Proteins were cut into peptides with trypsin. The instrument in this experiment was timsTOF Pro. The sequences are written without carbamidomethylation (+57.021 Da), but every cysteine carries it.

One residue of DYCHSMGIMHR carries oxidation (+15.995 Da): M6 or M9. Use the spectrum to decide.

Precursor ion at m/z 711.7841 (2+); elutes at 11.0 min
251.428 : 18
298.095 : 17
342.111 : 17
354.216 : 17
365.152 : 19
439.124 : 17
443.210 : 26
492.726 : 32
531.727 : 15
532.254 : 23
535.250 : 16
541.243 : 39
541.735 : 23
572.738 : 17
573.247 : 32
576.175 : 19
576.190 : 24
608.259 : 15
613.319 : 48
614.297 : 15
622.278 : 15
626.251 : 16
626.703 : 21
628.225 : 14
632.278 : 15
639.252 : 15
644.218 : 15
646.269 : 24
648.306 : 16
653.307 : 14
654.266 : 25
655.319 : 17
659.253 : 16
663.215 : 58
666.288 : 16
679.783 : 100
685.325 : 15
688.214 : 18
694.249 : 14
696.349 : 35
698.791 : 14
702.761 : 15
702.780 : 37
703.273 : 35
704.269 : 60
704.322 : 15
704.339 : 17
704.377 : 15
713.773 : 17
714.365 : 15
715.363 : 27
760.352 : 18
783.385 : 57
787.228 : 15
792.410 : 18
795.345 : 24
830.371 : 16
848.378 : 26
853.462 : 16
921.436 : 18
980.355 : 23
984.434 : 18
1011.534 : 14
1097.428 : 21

Agreement with y3 at 443.210, y5 at 613.319 and b8 at 980.355 is found for M6 but not for M9. M6 is the site: DYCHSM[Oxidation]GIMHR.

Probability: 0.99
Peak labels: 443.21 is y3 +MHR, 613.32 is y5 +GI, 760.35 is y6 +M[Oxidation], 984.43 is y8 +HS, 492.73 is y8²⁺, 572.74 is y9²⁺ +C, 654.27 is y10²⁺ +Y, 439.12 is b3 +DYC, 576.19 is b4 +H, 663.22 is b5 +S, 980.36 is b8 +M[Oxidation]GI, 696.35 is y6-CH4SO, 783.39 is y7-CH4SO, 830.37 is y7-NH3, 679.78 is precursor-CH4SO²⁺, 702.78 is precursor-H2O²⁺, 703.27 is precursor-NH3²⁺